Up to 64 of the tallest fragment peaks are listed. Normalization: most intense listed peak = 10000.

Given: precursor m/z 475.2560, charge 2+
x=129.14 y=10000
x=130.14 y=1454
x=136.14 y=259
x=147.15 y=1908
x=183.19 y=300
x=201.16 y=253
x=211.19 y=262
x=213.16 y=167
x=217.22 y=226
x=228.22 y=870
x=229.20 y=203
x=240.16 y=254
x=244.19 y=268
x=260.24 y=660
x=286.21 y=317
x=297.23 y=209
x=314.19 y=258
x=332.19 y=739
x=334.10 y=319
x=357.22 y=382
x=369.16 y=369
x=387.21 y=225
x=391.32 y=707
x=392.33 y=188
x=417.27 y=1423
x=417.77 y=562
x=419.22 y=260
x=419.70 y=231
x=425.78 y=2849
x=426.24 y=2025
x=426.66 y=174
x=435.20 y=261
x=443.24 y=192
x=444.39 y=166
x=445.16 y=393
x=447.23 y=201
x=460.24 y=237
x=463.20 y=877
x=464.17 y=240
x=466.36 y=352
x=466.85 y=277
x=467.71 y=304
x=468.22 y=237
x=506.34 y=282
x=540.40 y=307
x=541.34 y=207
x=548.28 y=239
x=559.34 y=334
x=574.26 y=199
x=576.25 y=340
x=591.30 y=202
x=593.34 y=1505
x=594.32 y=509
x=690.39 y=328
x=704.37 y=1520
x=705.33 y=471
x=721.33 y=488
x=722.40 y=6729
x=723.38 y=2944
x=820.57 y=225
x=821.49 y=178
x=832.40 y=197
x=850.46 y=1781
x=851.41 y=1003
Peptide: VKESDMIK
Reliability: confident, 99%
PTMs: none; Intensity explained: 71%; Bonds covered: 7 of 7; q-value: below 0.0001; Source protein: Thermosome (Nmar_1577, A9A5Z5); Taxon: Nitrosopumilus maritimus; Precursor neutral mass: 948.497 Da
Peak identities:
129.14,y1-H2O
147.15,y1
211.19,b2-NH3
228.22,b2
260.24,y2
297.23,y5++
357.22,b3
391.32,y3
392.33,y3 13C
425.78,y7++
426.24,b4-H2O
506.34,y4
559.34,b5
593.34,y5
594.32,y5 13C
690.39,b6
704.37,y6-H2O
722.40,y6
723.38,y6 13C
850.46,y7
851.41,y7 13C

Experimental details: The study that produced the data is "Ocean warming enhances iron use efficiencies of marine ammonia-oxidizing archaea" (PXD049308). Species sampled: Nitrosopumilus maritimus SCM1. The study asks how growth temperature and iron availability interact to shape iron requirements and iron use efficiency in the marine ammonia-oxidizing archaeon Nitrosopumilus maritimus SCM1. Cultures were grown at 23, 27 and 32 °C under low-iron (250 nM) and high-iron (1.25 µM) conditions, and whole-cell proteomes were compared. Conditions of this sample: strain: SCM1; material: whole cells; medium: trace metal clean medium with 1 mM ammonia. Proteolysis: trypsin. Note that the instrument was Orbitrap Fusion. MS2 resolution: low (0.5 m/z tolerance).